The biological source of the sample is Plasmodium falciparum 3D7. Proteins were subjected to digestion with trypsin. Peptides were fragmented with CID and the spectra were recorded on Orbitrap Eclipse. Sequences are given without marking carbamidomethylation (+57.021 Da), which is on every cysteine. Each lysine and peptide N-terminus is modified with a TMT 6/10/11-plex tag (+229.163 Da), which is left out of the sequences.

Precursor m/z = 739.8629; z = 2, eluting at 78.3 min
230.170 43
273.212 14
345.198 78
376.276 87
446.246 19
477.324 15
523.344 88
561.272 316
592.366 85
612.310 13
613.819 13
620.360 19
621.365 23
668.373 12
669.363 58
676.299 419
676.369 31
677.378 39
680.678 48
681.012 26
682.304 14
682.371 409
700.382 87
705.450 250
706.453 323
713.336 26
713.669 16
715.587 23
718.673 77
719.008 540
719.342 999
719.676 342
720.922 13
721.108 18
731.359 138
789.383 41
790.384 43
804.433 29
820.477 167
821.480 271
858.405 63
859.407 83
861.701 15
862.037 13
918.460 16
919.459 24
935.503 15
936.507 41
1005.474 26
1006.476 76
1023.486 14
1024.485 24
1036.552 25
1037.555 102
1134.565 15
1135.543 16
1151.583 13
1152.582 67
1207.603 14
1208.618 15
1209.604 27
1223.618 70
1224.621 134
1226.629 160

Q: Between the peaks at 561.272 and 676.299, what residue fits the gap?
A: Spacing 115.027 -> aspartate (D), residue mass 115.027.

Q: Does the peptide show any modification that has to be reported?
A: Yes, the following: phosphorylation on S6.

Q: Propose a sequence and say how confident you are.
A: DTDDIS(ph)FK (prob. 0.99)

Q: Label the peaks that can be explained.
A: 676.299 b4 | 561.272 b3 | 705.450 y4-H3PO4 | 820.477 y5-H3PO4 | 523.344 y2 | 376.276 y1 | 592.366 y3-H3PO4 | 345.198 b1 | 858.405 b6-H3PO4 | 230.170 cleaved tag | 789.383 b5 | 1005.474 b7-H3PO4 | 1036.552 y7-H3PO4 | 446.246 b2 | 918.460 y5 | 935.503 y6-H3PO4

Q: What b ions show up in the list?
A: b1, b2, b3, b4 and b5.